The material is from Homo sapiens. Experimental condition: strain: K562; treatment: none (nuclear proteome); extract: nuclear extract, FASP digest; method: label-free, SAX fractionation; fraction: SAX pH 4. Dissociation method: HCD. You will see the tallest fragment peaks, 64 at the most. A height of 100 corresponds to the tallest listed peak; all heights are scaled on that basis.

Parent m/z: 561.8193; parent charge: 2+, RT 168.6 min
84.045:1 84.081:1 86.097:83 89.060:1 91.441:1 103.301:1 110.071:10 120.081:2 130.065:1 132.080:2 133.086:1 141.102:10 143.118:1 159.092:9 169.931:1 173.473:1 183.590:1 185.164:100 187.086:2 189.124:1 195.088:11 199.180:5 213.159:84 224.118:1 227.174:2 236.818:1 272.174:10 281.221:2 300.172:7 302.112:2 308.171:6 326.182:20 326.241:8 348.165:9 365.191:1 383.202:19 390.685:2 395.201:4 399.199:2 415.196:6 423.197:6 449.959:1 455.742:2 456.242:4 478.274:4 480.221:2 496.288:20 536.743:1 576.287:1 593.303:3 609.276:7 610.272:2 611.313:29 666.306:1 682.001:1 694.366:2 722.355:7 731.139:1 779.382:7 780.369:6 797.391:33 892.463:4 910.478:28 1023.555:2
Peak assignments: 185.164 [a2], 213.159 [b2], 86.097 [immonium L/I], 797.391 [y7], 611.313 [y6], 910.478 [y8], 496.288 [y5], 326.182 [y3], 383.202 [y4], 195.088 [internal GH], 110.071 [immonium H], 272.174 [internal LW-28], 159.092 [immonium W], 326.241 [b3], 300.172 [internal LW], 779.382 [y7-18], 423.197 [internal DIGH], 415.196 [internal LWD], 308.171 [y3-18], 199.180 [internal LL-28], 892.463 [y8-18], 593.303 [y6-18], 399.199 [y7^2], 1023.555 [y9], 455.742 [y8^2], 227.174 [internal LL], 302.112 [internal WD], 365.191 [y4-18], 189.124 [y2]
Match: VLLWDIGHGL
How sure: almost certain
Elemental formula: C54H83N13O13
Matched intensity: 85%
Bonds covered: 8 of 9
Precursor neutral mass: 1121.624 Da
Order taken from the database: G9-L10